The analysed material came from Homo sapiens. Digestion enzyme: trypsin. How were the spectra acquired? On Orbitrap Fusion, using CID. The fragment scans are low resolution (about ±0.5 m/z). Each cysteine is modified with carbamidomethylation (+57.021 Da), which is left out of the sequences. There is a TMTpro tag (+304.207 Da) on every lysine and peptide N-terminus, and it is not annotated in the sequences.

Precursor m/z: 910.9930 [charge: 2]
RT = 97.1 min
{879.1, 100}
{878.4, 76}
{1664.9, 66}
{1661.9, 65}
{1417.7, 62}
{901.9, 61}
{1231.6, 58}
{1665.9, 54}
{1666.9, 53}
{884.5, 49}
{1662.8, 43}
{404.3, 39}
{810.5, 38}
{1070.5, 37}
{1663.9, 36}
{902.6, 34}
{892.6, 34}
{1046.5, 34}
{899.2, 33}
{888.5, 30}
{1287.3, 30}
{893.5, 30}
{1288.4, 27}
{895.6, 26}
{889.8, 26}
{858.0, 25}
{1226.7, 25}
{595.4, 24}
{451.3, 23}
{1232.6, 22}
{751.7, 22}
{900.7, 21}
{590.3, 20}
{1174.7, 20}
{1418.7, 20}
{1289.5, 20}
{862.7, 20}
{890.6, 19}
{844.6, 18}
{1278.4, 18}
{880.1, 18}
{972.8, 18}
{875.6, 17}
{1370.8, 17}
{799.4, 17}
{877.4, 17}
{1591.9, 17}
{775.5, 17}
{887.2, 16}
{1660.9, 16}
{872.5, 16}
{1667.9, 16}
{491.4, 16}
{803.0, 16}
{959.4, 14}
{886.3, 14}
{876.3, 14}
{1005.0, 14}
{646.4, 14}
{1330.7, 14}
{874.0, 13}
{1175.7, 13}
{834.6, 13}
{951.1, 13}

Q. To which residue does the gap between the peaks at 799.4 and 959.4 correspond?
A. The difference is 160.0, which corresponds to cysteine (C) with carbamidomethylation, residue mass 160.0.

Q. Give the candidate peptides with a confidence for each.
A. VSVGQSCGFSGK (99%)

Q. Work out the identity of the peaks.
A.
404.3,b(1)
451.3,y(1)
491.4,b(2)
590.3,b(3)
595.4,y(3)
775.5,b(5)
799.4,y(5)
844.6,b(6)-H2O
862.7,b(6)
901.9,precursor-H2O^2+
959.4,y(6)
1046.5,y(7)
1174.7,y(8)
1175.7,y(8) M+1
1226.7,b(9)
1231.6,y(9)
1232.6,y(9) M+1
1330.7,y(10)
1370.8,b(11)
1417.7,y(11)
1418.7,y(11) M+1

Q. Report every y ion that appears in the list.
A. y1, y3, y5, y6, y7, y8, y9, y10 and y11.

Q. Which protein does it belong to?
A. Protein cordon-bleu (COBL, O75128), residues 987 to 998.